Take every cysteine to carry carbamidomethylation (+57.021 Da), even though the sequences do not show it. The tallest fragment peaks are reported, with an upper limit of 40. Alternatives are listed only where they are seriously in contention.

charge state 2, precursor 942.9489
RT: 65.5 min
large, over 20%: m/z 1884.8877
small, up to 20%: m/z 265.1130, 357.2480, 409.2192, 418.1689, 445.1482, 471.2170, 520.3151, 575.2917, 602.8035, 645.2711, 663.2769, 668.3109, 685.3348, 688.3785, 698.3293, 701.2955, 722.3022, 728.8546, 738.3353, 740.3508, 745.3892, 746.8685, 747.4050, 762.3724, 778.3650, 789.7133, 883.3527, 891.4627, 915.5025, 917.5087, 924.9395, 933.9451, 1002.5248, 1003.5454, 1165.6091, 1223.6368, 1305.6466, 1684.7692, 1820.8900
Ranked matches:
  SLEWM[Oxidation]GYSGLGLGYHAK: 0.99
Modified residues: oxidation on M5
Formula: C86H125N21O25S
Theoretical neutral mass: 1883.8876 Da
Precursor error: -2.3 ppm
Share of listed intensity explained: 72%
Bond coverage: 10 of 16
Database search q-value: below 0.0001
Fragment assignments: y5 at 575.29, y12-H2O^2 at 602.80, b5-H2O at 645.27, b5 at 663.28, y13^2 at 685.33, y6 at 688.38, y7 at 745.39, y14^2 at 778.37, b7 at 883.35, y9 at 915.50, parent-H2O^2 at 933.95, y10 at 1002.52, y11 at 1165.61, y13-CH4SO at 1305.65, y15 at 1684.77, parent at 1884.89

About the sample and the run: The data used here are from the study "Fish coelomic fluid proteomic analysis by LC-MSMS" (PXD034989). Proteins were proteolysed with trypsin. Instrument | timsTOF Pro.